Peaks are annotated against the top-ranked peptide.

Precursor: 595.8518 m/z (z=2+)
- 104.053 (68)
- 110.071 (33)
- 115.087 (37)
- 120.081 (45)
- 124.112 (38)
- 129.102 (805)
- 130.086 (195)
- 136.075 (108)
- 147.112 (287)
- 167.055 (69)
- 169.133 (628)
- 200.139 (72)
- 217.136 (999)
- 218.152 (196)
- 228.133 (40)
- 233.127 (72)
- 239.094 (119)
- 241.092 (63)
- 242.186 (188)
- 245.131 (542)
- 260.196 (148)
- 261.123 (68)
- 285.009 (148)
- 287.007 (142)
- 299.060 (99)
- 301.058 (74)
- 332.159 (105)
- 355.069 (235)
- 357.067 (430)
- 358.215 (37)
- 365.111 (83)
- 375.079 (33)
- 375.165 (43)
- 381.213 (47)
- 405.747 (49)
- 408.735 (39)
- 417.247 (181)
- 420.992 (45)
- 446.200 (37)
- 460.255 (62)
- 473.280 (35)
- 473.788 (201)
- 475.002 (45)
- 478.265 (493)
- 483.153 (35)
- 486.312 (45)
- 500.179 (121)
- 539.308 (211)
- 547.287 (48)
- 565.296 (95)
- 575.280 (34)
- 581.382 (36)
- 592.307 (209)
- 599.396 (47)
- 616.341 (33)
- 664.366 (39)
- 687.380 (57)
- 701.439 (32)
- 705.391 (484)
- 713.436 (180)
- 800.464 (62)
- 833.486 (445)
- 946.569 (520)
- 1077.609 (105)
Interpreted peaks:
217.136,a2
129.102,y1-H2O
245.131,b2
946.569,y8
478.265,y4
705.391,y6
833.486,y7
147.112,y1
539.308,y9^2+
592.307,y5
473.788,y8^2+
218.152,y2
130.086,y1-NH3
242.186,internal-LK
417.247,y7^2+
713.436,b6
136.075,Y immonium
332.159,internal-PYA
1077.609,y9
200.139,y2-H2O
233.127,internal-PY-CO
104.053,M immonium
261.123,internal-PY
460.255,y4-H2O
405.747,b7^2+
599.396,b5
381.213,y3
486.312,b4
375.165,internal-NPY
228.133,internal-LN
408.735,y7-NH3^2+
358.215,b3
446.200,internal-NPYA
581.382,b5-H2O
575.280,y5-NH3
Assignment: IMLKLNPYAK, very high
Elemental formula: C56H95N13O13S
Precursor mass error: -0.2 ppm
Intensity explained: 70%
Bonds covered: 9 of 9
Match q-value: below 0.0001
Neutral mass: 1189.689 Da
Order not fixed by the main ion series: none

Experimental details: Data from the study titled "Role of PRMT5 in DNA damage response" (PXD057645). Derived from Homo sapiens. Proteolysis was carried out with trypsin. Data were collected with HCD fragmentation on Orbitrap Exploris 240.